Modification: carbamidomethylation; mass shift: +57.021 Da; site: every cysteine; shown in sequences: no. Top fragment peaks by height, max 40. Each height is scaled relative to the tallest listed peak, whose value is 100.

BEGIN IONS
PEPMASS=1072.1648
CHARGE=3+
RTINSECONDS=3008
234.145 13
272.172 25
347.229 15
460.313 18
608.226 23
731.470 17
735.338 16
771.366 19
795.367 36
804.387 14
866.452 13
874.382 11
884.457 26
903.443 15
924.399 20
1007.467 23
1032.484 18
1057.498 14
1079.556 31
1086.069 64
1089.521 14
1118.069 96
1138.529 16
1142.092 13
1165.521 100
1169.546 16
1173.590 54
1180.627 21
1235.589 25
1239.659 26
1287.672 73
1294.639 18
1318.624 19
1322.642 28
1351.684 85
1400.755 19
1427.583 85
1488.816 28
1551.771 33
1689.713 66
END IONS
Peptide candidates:
1. SESCDCLQGFQLTHSLGGGTGSGM[+15.9949]GTLLISK, good, 90%
Elemental formula: C132H216N38O49S3; Precursor mass error: -0.5 ppm; Bond coverage: 8 of 30; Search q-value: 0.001
Assignments: 234.145 (y2) | 347.229 (y3) | 460.313 (y4) | 731.470 (y7) | 1079.556 (y11) | 1180.627 (y12) | 1351.684 (y15) | 1118.069 (y23 2+) | 1086.069 (y23-CH4SO 2+) | 1173.590 (y24-NH3 2+)

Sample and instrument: Sample source (organism): Bos taurus. Sample details: material: purified brain tubulin; treatment: none (purified tubulin). Protein cleavage by trypsin. The instrument in this experiment was Q Exactive HF.